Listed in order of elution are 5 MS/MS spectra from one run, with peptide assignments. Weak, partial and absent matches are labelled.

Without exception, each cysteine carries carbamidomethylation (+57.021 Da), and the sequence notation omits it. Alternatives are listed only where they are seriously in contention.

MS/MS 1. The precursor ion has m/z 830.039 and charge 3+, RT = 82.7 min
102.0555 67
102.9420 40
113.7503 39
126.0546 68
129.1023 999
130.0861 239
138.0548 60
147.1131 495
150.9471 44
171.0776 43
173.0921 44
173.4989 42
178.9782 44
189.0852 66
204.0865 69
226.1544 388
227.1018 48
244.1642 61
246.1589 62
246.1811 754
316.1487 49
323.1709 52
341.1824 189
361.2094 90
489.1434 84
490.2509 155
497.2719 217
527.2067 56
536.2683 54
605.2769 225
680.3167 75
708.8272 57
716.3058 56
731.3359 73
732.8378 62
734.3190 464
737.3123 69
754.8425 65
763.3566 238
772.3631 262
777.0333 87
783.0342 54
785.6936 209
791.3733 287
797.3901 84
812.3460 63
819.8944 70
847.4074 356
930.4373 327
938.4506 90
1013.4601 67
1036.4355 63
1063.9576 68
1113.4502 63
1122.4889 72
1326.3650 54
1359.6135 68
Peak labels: {"147.1131": "y1", "246.1811": "y2", "361.2094": "y3", "490.2509": "y4", "605.2769": "y5", "734.3190": "y6", "847.4074": "y7", "226.1544": "b2", "341.1824": "b3", "497.2719": "b5", "536.2683": "b10++", "680.3167": "b13++", "129.1023": "y1-H2O", "130.0861": "y1-NH3", "716.3058": "y6-H2O", "930.4373": "y8-H3PO4", "323.1709": "b3-H2O", "772.3631": "b15-H3PO4++", "812.3460": "b15-H2O++", "1113.4502": "b20-NH3++", "171.0776": "internal-ST-H2O", "189.0852": "internal-ST", "489.1434": "internal-EDED", "102.0555": "immonium E"}
Rank 1: KPDGVKESTESSNTT(ph)IEDEDVK
ID confidence: unlikely
Other contenders: KPDGVKESTESSNT(ph)TIEDEDVK (unlikely); KPDGVKESTES(ph)SNTTIEDEDVK (unlikely); KPDGVKESTESS(ph)NTTIEDEDVK (unlikely)

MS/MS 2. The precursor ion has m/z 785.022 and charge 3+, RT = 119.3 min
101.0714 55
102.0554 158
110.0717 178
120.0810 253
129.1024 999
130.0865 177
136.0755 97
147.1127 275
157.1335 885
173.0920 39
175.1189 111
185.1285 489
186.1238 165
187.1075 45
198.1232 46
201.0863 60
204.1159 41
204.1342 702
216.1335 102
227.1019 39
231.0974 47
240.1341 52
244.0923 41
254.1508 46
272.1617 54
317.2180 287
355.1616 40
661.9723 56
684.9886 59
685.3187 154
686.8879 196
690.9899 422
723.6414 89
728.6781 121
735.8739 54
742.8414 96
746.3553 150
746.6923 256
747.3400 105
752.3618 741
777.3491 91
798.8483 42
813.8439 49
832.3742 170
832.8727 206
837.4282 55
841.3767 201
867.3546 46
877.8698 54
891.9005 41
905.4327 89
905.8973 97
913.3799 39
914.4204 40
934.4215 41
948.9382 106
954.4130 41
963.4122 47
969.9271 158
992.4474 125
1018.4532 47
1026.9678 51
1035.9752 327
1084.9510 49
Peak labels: {"147.1127": "y1", "204.1342": "y2", "317.2180": "y3", "837.4282": "y7", "742.8414": "y13++", "954.4130": "y16++", "185.1285": "b2", "272.1617": "b3", "129.1024": "y1-H2O", "130.0865": "y1-NH3", "186.1238": "y2-H2O", "187.1075": "y2-NH3", "777.3491": "y14-H3PO4++", "841.3767": "y15-H3PO4++", "905.4327": "y16-H3PO4++", "948.9382": "y17-H3PO4++", "1035.9752": "y19-H3PO4++", "254.1508": "b3-H2O", "832.3742": "b16-H3PO4++", "905.8973": "b17-H3PO4++", "969.9271": "b18-H3PO4++", "157.1335": "a2", "752.3618": "precursor-H3PO4+++", "198.1232": "internal-SK-H2O", "216.1335": "internal-SK", "101.0714": "immonium Q", "120.0810": "immonium F", "832.8727": "b16-H3PO4++ isotope"}
Rank 1: ALSSSKQS(ph)SSSRDDNMFQIGK
ID confidence: likely
Other contenders: ALSSSKQSS(ph)SSRDDNMFQIGK (unlikely); ALSSSKQSSSS(ph)RDDNMFQIGK (unlikely)

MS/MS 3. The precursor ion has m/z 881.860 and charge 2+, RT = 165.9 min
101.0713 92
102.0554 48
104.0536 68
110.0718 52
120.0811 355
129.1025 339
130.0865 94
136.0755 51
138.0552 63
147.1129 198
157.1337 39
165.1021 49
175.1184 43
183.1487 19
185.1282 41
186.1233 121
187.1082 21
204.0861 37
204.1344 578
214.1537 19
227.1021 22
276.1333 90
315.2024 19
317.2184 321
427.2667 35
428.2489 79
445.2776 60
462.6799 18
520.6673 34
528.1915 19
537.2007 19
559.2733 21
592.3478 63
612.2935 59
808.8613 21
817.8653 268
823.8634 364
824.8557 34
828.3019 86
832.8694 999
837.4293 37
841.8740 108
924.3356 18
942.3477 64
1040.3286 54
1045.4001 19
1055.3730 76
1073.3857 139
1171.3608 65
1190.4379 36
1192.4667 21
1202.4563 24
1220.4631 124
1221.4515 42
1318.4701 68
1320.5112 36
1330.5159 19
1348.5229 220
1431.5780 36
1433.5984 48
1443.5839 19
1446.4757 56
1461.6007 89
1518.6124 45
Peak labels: {"147.1129": "y1", "204.1344": "y2", "317.2184": "y3", "445.2776": "y4", "592.3478": "y5", "837.4293": "y7", "612.2935": "y10++", "1040.3286": "b9", "520.6673": "b9++", "1171.3608": "b10", "1446.4757": "b12", "129.1025": "y1-H2O", "130.0865": "y1-NH3", "186.1233": "y2-H2O", "187.1082": "y2-NH3", "427.2667": "y4-H2O", "428.2489": "y4-NH3", "828.3019": "b8-H3PO4", "942.3477": "b9-H3PO4", "1073.3857": "b10-H3PO4", "537.2007": "b10-H3PO4++", "1220.4631": "b11-H3PO4", "1348.5229": "b12-H3PO4", "1461.6007": "b13-H3PO4", "1518.6124": "b14-H3PO4", "832.8694": "precursor-H3PO4++", "276.1333": "internal-FQ", "101.0713": "immonium Q", "104.0536": "immonium M", "120.0811": "immonium F"}
Rank 1: (pyro)-QS(ph)SSSRDDNMFQIGK
ID confidence: unlikely
Other contenders: (pyro)-QSSS(ph)SRDDNMFQIGK (unlikely); (pyro)-QSSSS(ph)RDDNMFQIGK (unlikely); (pyro)-QSS(ph)SSRDDNMFQIGK (unlikely)

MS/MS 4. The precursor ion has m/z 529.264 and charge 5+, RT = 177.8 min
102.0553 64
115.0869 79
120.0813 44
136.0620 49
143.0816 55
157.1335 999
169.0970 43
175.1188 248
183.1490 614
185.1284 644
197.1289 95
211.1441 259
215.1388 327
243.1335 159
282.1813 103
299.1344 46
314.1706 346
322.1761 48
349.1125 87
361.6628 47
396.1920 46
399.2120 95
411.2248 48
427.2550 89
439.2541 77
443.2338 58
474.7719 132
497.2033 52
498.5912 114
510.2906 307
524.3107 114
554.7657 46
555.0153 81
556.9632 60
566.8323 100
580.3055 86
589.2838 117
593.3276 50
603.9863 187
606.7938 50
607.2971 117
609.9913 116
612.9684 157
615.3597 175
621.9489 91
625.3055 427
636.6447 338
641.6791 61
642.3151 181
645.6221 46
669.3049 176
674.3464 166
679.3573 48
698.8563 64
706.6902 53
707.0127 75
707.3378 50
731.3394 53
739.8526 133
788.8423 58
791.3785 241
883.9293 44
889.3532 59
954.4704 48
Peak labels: {"175.1188": "y1", "399.2120": "y3", "625.3055": "y5", "889.3532": "y7", "788.8423": "y12++", "621.9489": "y15+++", "645.6221": "y16+++", "669.3049": "y17+++", "185.1284": "b2", "314.1706": "b3", "427.2550": "b4", "524.3107": "b5", "607.2971": "y5-H2O", "791.3785": "y7-H3PO4", "396.1920": "y7-H3PO4++", "739.8526": "y12-H3PO4++", "954.4704": "y17-H3PO4++", "157.1335": "a2", "115.0869": "internal-AA-CO", "143.0816": "internal-AA", "183.1490": "internal-LP-CO", "211.1441": "internal-LP", "215.1388": "internal-LE-CO", "243.1335": "internal-LE", "282.1813": "internal-PLA", "102.0553": "immonium E"}
Rank 1: ALELPLAASSIPRPRT(ph)PS(ph)PESHR
ID confidence: confident

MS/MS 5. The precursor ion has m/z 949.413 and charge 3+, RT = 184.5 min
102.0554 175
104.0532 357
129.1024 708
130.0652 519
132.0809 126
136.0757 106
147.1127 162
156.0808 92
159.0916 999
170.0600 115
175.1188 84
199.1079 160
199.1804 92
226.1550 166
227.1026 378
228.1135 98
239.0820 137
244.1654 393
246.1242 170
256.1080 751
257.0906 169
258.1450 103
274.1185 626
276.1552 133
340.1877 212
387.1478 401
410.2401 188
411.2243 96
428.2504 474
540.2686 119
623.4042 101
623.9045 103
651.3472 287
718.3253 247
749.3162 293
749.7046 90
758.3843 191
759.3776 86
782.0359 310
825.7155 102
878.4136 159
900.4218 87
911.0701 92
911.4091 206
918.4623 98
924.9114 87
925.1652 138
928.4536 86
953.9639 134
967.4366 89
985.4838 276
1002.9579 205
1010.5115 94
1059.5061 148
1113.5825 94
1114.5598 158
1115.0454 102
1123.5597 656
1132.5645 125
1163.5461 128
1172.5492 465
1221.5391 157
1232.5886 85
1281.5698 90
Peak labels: {"147.1127": "y1", "244.1654": "y2", "428.2504": "y4", "749.3162": "y7", "1221.5391": "y21++", "274.1185": "b2", "129.1024": "y1-H2O", "226.1550": "y2-H2O", "410.2401": "y4-H2O", "411.2243": "y4-NH3", "651.3472": "y7-H3PO4", "967.4366": "y17-H3PO4++", "1002.9579": "y18-H3PO4++", "1059.5061": "y19-H3PO4++", "256.1080": "b2-H2O", "387.1478": "b3-H2O", "246.1242": "a2", "199.1079": "internal-PE-CO", "227.1026": "internal-PE", "340.1877": "internal-PEL", "540.2686": "internal-PELAE", "102.0554": "immonium E", "104.0532": "immonium M", "159.0916": "immonium W"}
Rank 1: WSMPELAEVEENKKMS(ph)QPGS(ph)PSPK
ID confidence: probable

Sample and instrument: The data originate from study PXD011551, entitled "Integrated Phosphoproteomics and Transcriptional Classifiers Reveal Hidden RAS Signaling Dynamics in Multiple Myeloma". The material is from Homo sapiens. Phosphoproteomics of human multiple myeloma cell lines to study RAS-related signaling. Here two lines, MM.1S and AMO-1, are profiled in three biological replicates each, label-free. Experimental condition: health: multiple myeloma; strain: AMO-1; extract: phosphopeptide enrichment (Fe3+-IMAC). Digestion of the proteins employed trypsin. Run on Q Exactive Plus, fragmented with HCD.